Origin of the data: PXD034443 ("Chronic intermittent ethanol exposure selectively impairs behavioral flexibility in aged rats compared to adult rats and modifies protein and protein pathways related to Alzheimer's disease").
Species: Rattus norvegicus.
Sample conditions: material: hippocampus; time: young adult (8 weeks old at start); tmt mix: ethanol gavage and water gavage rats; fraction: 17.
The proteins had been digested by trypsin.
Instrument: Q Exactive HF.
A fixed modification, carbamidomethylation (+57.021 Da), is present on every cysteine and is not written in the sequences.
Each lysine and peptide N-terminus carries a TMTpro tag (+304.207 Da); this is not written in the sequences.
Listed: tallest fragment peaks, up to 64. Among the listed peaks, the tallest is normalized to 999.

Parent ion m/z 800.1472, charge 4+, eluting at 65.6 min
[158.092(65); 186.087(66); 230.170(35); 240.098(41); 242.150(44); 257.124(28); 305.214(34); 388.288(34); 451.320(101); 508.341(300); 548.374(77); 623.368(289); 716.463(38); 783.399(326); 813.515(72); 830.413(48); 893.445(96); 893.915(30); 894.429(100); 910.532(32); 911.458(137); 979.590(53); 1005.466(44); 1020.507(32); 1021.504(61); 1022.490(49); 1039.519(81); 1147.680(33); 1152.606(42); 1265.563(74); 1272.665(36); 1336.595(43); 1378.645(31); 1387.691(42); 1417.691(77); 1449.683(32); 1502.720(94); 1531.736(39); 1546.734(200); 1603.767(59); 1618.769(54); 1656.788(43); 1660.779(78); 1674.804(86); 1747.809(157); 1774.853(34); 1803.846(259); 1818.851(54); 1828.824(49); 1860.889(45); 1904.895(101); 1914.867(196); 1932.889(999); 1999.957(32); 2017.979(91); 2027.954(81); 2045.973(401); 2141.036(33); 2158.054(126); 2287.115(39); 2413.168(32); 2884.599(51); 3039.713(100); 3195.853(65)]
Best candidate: NASNPLAHYDDTAEEILQQCDGK (high, 99%)
Modifications: only the fixed ones; Elemental formula: C123[13C]14H215N33[15N]4O48S; Calculated mass: 3196.5592 Da; Error: +0.2 ppm; Share of listed intensity explained: 68%; Backbone bonds with an ion: 14 of 22; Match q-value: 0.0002; Species: Rattus norvegicus; Precursor neutral mass: 3196.560 Da
Ions assigned:
[158.092(65) (unassigned); 186.087(66) (unassigned); 230.170(35) (unassigned); 240.098(41) (unassigned); 242.150(44) (internal-LQ); 257.124(28) (internal-QQ); 305.214(34) (tag ion); 388.288(34) (unassigned); 451.320(101) (y1); 508.341(300) (y2); 548.374(77) (unassigned); 623.368(289) (y3); 716.463(38) (unassigned); 783.399(326) (y4); 813.515(72) (unassigned); 830.413(48) (unassigned); 893.445(96) (y5-H2O); 893.915(30) (b14-NH3++); 894.429(100) (y5-NH3); 910.532(32) (unassigned); 911.458(137) (y5); 979.590(53) (unassigned); 1005.466(44) (unassigned); 1020.507(32) (unassigned); 1021.504(61) (y6-H2O); 1022.490(49) (y6-NH3); 1039.519(81) (y6); 1147.680(33) (unassigned); 1152.606(42) (y7); 1265.563(74) (unassigned); 1272.665(36) (b9); 1336.595(43) (unassigned); 1378.645(31) (unassigned); 1387.691(42) (b10); 1417.691(77) (unassigned); 1449.683(32) (unassigned); 1502.720(94) (b11); 1531.736(39) (unassigned); 1546.734(200) (unassigned); 1603.767(59) (b12); 1618.769(54) (unassigned); 1656.788(43) (b13-H2O); 1660.779(78) (unassigned); 1674.804(86) (b13); 1747.809(157) (unassigned); 1774.853(34) (unassigned); 1803.846(259) (b14); 1818.851(54) (unassigned); 1828.824(49) (unassigned); 1860.889(45) (unassigned); 1904.895(101) (a15); 1914.867(196) (b15-H2O); 1932.889(999) (b15); 1999.957(32) (unassigned); 2017.979(91) (a16); 2027.954(81) (b16-H2O); 2045.973(401) (b16); 2141.036(33) (b17-H2O); 2158.054(126) (unassigned); 2287.115(39) (b18); 2413.168(32) (unassigned); 2884.599(51) (unassigned); 3039.713(100) (unassigned); 3195.853(65) (unassigned)]